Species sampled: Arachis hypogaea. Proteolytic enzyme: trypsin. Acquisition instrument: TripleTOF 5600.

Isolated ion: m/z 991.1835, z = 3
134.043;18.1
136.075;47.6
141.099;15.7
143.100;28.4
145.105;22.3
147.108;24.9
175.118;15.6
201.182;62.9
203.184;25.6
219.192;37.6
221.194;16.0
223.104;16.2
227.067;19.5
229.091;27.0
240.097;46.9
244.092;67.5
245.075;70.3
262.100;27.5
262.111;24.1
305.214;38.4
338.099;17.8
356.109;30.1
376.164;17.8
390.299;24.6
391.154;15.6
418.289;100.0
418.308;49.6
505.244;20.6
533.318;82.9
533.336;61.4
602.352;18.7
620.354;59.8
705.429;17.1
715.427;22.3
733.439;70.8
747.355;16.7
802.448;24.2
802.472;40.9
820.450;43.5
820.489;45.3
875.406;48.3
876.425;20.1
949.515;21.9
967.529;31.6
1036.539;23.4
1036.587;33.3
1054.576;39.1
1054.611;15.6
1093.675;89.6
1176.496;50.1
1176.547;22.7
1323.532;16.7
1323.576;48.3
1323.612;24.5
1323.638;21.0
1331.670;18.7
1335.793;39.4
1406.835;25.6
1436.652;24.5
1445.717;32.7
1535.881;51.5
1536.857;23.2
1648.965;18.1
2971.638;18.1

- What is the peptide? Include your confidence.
  (itraq8)-IK(itraq8)QDIEAELFGEDQNQSWGR [99%]

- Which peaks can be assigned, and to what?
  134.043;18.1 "unassigned"
136.075;47.6 "unassigned"
141.099;15.7 "unassigned"
143.100;28.4 "unassigned"
145.105;22.3 "unassigned"
147.108;24.9 "unassigned"
175.118;15.6 "y1"
201.182;62.9 "unassigned"
203.184;25.6 "unassigned"
219.192;37.6 "unassigned"
221.194;16.0 "unassigned"
223.104;16.2 "unassigned"
227.067;19.5 "unassigned"
229.091;27.0 "unassigned"
240.097;46.9 "unassigned"
244.092;67.5 "unassigned"
245.075;70.3 "unassigned"
262.100;27.5 "unassigned"
262.111;24.1 "unassigned"
305.214;38.4 "unassigned"
338.099;17.8 "unassigned"
356.109;30.1 "unassigned"
376.164;17.8 "unassigned"
390.299;24.6 "a1"
391.154;15.6 "unassigned"
418.289;100.0 "b1"
418.308;49.6 "unassigned"
505.244;20.6 "y4"
533.318;82.9 "unassigned"
533.336;61.4 "unassigned"
602.352;18.7 "unassigned"
620.354;59.8 "unassigned"
705.429;17.1 "unassigned"
715.427;22.3 "unassigned"
733.439;70.8 "unassigned"
747.355;16.7 "y6"
802.448;24.2 "unassigned"
802.472;40.9 "unassigned"
820.450;43.5 "unassigned"
820.489;45.3 "unassigned"
875.406;48.3 "y7"
876.425;20.1 "unassigned"
949.515;21.9 "unassigned"
967.529;31.6 "unassigned"
1036.539;23.4 "unassigned"
1036.587;33.3 "unassigned"
1054.576;39.1 "unassigned"
1054.611;15.6 "unassigned"
1093.675;89.6 "b4"
1176.496;50.1 "y10"
1176.547;22.7 "unassigned"
1323.532;16.7 "unassigned"
1323.576;48.3 "y11"
1323.612;24.5 "unassigned"
1323.638;21.0 "unassigned"
1331.670;18.7 "unassigned"
1335.793;39.4 "b6"
1406.835;25.6 "b7"
1436.652;24.5 "y12"
1445.717;32.7 "unassigned"
1535.881;51.5 "b8"
1536.857;23.2 "unassigned"
1648.965;18.1 "b9"
2971.638;18.1 "unassigned"

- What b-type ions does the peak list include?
  b1, b4, b6, b7, b8 and b9.